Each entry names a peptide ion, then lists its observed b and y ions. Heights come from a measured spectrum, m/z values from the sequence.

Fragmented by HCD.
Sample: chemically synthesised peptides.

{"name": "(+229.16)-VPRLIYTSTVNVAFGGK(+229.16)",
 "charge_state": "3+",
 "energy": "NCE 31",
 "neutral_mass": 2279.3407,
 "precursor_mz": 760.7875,
 "MZ": [291.700, 319.197, 329.239, 376.276, 433.297, 486.316, 490.319, 536.839, 580.355, 630.879, 637.387, 680.414, 708.424, 737.435, 786.969, 807.493, 822.488, 896.022, 921.536, 924.533, 953.043, 976.562, 1020.604, 1159.704, 1208.684, 1260.751, 1359.820, 1473.863, 1572.931, 1643.968],
 "y": [1, 5, 7, 12, 14, 1, 53, 2, 3, 20, 64, 31, 70, 100, 73, 12, 71, 18, 18, 7, 3, 8, 4, 2, 1, 4, 6, 6, 1, 1],
 "annotation": ["b3²⁺", "y4²⁺", "b1", "y1", "y2", "b6²⁺", "y3", "b7²⁺", "b8²⁺", "b9²⁺", "y4", "b10²⁺", "y5", "b11²⁺", "b12²⁺", "y6", "b13²⁺", "b14²⁺", "y7", "b15²⁺", "b16²⁺", "y16²⁺", "y8", "b8", "y10", "b9", "b10", "b11", "b12", "b13"]}

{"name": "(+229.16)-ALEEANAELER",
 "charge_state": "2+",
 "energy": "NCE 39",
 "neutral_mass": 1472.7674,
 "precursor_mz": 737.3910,
 "MZ": [175.119, 301.207, 304.162, 414.291, 417.246, 543.334, 546.288, 617.325, 672.377, 731.368, 743.414, 802.405, 857.457, 928.494, 931.448, 1057.536, 1060.491, 1170.620, 1173.575, 1299.663],
 "y": [100, 68, 8, 28, 36, 30, 4, 7, 31, 5, 24, 20, 21, 13, 15, 22, 12, 4, 17, 10],
 "annotation": ["y1", "b1", "y2", "b2", "y3", "b3", "y4", "y5", "b4", "y6", "b5", "y7", "b6", "b7", "y8", "b8", "y9", "b9", "y10", "b10"]}

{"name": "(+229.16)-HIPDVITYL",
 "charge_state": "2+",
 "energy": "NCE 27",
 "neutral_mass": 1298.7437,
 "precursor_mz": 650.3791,
 "MZ": [295.165, 346.700, 367.229, 396.234, 452.776, 480.313, 503.300, 509.297, 584.832, 692.393, 791.461, 904.545, 1005.593],
 "y": [79, 18, 7, 96, 68, 54, 100, 4, 11, 14, 46, 68, 32],
 "annotation": ["y2", "b4²⁺", "b1", "b5²⁺", "b6²⁺", "b2", "b7²⁺", "y4", "b8²⁺", "b4", "b5", "b6", "b7"]}

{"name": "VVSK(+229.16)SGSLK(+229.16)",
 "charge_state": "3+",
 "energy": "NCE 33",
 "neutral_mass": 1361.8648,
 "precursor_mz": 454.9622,
 "MZ": [199.144, 376.276, 489.360, 539.355, 576.392, 582.871, 632.405, 633.413, 720.445],
 "y": [10, 23, 10, 11, 10, 100, 8, 13, 13],
 "annotation": ["b2", "y1", "y2", "y6²⁺", "y3", "y7²⁺", "y8²⁺", "y4", "y5"]}

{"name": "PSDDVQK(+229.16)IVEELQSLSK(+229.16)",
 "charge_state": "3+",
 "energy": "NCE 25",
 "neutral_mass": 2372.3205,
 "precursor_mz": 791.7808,
 "MZ": [300.119, 376.276, 396.245, 415.146, 452.787, 463.308, 500.269, 514.214, 556.811, 576.392, 606.345, 663.424, 670.867, 735.388, 855.959, 899.475, 904.567, 930.564, 956.017, 980.098, 999.531, 1033.609, 1112.615, 1162.652, 1211.683, 1261.720, 1469.769],
 "y": [8, 73, 8, 4, 8, 100, 23, 12, 42, 46, 35, 85, 31, 77, 85, 42, 19, 15, 19, 4, 31, 15, 12, 27, 8, 12, 4],
 "annotation": ["b3", "y1", "y5²⁺", "b4", "y6²⁺", "y2", "b7²⁺", "b5", "b8²⁺", "y3", "b9²⁺", "y4", "b10²⁺", "b11²⁺", "b13²⁺", "b14²⁺", "y6", "y12²⁺", "b15²⁺", "y13²⁺", "b7", "y7", "b8", "y8", "b9", "y9", "b11"]}

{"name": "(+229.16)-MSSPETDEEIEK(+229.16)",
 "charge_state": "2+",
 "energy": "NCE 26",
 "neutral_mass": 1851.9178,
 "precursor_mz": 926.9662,
 "MZ": [361.211, 376.276, 448.243, 505.318, 535.275, 618.402, 659.832, 747.445, 761.370, 876.488, 977.445, 991.515, 1092.562, 1106.487, 1235.530, 1318.658, 1348.614, 1405.690, 1477.657, 1492.722],
 "y": [61, 80, 38, 40, 100, 31, 8, 17, 28, 84, 81, 14, 30, 23, 33, 97, 23, 24, 46, 44],
 "annotation": ["b1", "y1", "b2", "y2", "b3", "y3", "y9²⁺", "y4", "b5", "y5", "b7", "y6", "y7", "b8", "b9", "y9", "b10", "y10", "b11", "y11"]}

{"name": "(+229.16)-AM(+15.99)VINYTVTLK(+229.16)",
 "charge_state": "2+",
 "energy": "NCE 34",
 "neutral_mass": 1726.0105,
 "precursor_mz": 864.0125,
 "MZ": [301.207, 376.276, 448.243, 489.360, 547.311, 590.407, 660.395, 689.476, 774.438, 790.524, 937.501, 953.587, 1038.549, 1067.630, 1137.618, 1180.714, 1238.665, 1279.782, 1426.818],
 "y": [54, 100, 33, 46, 31, 71, 24, 29, 16, 41, 12, 22, 9, 33, 6, 22, 4, 8, 2],
 "annotation": ["b1", "y1", "b2", "y2", "b3", "y3", "b4", "y4", "b5", "y5", "b6", "y6", "b7", "y7", "b8", "y8", "b9", "y9", "y10"]}

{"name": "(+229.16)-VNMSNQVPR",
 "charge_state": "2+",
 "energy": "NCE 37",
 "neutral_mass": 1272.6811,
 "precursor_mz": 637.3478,
 "MZ": [175.119, 272.172, 329.239, 371.240, 443.282, 499.299, 574.322, 613.342, 661.354, 700.374, 775.397, 831.414, 903.456, 945.457, 1002.524],
 "y": [27, 60, 46, 12, 43, 8, 37, 12, 32, 18, 46, 21, 100, 76, 39],
 "annotation": ["y1", "y2", "b1", "y3", "b2", "y4", "b3", "y5", "b4", "y6", "b5", "y7", "b6", "y8", "b7"]}

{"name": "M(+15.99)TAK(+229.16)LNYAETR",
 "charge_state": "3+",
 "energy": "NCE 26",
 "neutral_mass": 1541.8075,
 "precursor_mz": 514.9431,
 "MZ": [175.119, 249.090, 276.167, 339.196, 395.738, 405.209, 452.760, 476.246, 534.292, 612.351, 639.310, 647.869, 698.393, 753.353, 866.437],
 "y": [50, 40, 20, 70, 20, 20, 20, 70, 10, 60, 100, 90, 30, 80, 40],
 "annotation": ["y1", "b2", "y2", "b4²⁺", "b5²⁺", "y3", "b6²⁺", "y4", "b7²⁺", "y8²⁺", "y5", "y9²⁺", "y10²⁺", "y6", "y7"]}

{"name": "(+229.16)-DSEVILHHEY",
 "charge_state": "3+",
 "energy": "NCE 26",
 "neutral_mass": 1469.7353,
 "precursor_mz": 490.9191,
 "MZ": [182.081, 311.124, 345.197, 349.666, 406.208, 432.229, 448.183, 455.743, 512.287, 561.272, 580.817, 585.242, 645.338, 660.340, 698.326, 773.424, 811.410, 886.508, 910.478, 1023.567],
 "y": [7, 1, 2, 10, 11, 8, 29, 5, 9, 85, 16, 34, 18, 100, 42, 30, 22, 10, 2, 6],
 "annotation": ["y1", "y2", "b1", "y5²⁺", "y6²⁺", "b2", "y3", "y7²⁺", "b7²⁺", "b3", "b8²⁺", "y4", "b9²⁺", "b4", "y5", "b5", "y6", "b6", "y7", "b7"]}

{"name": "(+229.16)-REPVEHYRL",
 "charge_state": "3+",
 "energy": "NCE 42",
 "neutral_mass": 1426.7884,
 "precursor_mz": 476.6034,
 "MZ": [132.102, 193.639, 258.161, 288.203, 294.666, 306.687, 356.221, 386.271, 420.742, 451.266, 457.248, 489.272, 515.314, 570.804, 588.325, 711.435, 717.368, 816.436, 840.478, 913.489, 977.537, 1042.532],
 "y": [3, 90, 33, 15, 23, 22, 13, 15, 100, 43, 6, 62, 10, 18, 65, 6, 49, 12, 31, 30, 4, 3],
 "annotation": ["y1", "b1²⁺", "b2²⁺", "y2", "y4²⁺", "b3²⁺", "b4²⁺", "b1", "b5²⁺", "y3", "y7²⁺", "b6²⁺", "b2", "b7²⁺", "y4", "b4", "y5", "y6", "b5", "y7", "b6", "y8"]}

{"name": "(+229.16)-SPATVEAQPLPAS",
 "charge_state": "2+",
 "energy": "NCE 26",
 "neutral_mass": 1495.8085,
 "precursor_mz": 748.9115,
 "MZ": [177.087, 274.140, 317.202, 484.277, 485.292, 586.340, 612.335, 685.408, 814.451, 885.488, 1012.531, 1013.547, 1110.599, 1223.683],
 "y": [1, 100, 1, 28, 3, 4, 3, 11, 11, 12, 3, 81, 3, 74],
 "annotation": ["y2", "y3", "b1", "y5", "b3", "b4", "y6", "b5", "b6", "b7", "y10", "b8", "b9", "b10"]}

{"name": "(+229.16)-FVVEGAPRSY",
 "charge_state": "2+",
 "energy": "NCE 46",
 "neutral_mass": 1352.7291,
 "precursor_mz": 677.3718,
 "MZ": [182.081, 269.113, 377.239, 425.214, 476.307, 522.267, 543.319, 575.375, 593.304, 650.326, 704.418, 761.440, 779.368, 832.477, 878.437, 977.505],
 "y": [18, 9, 100, 3, 70, 21, 2, 38, 4, 30, 25, 39, 4, 10, 6, 6],
 "annotation": ["y1", "y2", "b1", "y3", "b2", "y4", "b8²⁺", "b3", "y5", "y6", "b4", "b5", "y7", "b6", "y8", "y9"]}

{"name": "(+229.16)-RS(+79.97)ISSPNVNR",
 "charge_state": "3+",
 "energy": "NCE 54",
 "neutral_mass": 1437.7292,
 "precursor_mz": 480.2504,
 "MZ": [175.119, 193.639, 277.138, 289.162, 300.167, 377.197, 386.271, 388.230, 502.273, 599.326, 686.358, 773.390, 886.474],
 "y": [69, 100, 23, 14, 2, 1, 12, 15, 23, 18, 4, 4, 1],
 "annotation": ["y1", "b1²⁺", "b2²⁺", "y2", "y5²⁺", "b4²⁺", "b1", "y3", "y4", "y5", "y6", "y7", "y8"]}